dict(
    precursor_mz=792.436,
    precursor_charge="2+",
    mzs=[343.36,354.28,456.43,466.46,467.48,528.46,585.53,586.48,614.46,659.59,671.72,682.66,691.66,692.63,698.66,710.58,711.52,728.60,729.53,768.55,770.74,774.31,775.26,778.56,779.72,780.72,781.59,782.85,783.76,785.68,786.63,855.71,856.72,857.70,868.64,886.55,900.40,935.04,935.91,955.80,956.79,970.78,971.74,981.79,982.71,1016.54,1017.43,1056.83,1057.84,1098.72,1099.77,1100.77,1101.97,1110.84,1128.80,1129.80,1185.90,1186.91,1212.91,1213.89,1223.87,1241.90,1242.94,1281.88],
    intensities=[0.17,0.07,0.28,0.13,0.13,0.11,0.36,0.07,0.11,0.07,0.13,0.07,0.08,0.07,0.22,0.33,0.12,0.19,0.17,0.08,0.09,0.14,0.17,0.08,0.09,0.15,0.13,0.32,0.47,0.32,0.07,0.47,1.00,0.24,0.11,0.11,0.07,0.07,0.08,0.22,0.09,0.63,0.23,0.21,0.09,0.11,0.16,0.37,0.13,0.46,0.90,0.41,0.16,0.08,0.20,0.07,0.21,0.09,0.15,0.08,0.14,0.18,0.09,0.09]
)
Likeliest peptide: SPTLETVASIELPAR
Estimated confidence: 99%
Lower-ranked matches: none close
Modified residues: none; Molecular formula: C69H118N18O24; Bonds covered: 9 of 14; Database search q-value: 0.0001; Residues the ladder does not order: S1-L4, P13-R15
Ion assignments: y3 343.36, y4 456.43, y5 585.53, y6 698.66, y7 785.68, y8 856.72, y9 955.80, y10 1056.83, y11 1185.90, b5 528.46, b7 728.60, b9 886.55, b11 1128.80, b12 1241.90, y7-NH3 768.55, y12-NH3 1281.88, b7-H2O 710.58, b9-H2O 868.64, b10-H2O 981.79, b11-H2O 1110.84, b12-H2O 1223.87, prec-H2O 2+ 783.76, y5 isotope 586.48, b7-H2O isotope 711.52, y7 isotope 786.63, y8 isotope 857.70, y9 isotope 956.79, b10-H2O isotope 982.71, y10 isotope 1057.84, b11 isotope 1129.80, y11 isotope 1186.91, b12 isotope 1242.94

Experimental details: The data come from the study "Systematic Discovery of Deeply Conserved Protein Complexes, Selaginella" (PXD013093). Sample from Selaginella moellendorffii. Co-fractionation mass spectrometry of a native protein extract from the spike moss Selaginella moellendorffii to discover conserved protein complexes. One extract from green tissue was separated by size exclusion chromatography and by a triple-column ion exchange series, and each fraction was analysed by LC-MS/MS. Conditions of this sample: run type: fraction series; material: green tissue; extract: native protein extract, size exclusion chromatography; fraction: SEC fraction 20. Proteolysis: trypsin. Instrument of acquisition: Orbitrap Fusion Lumos. Fragment tolerance: 0.5 m/z.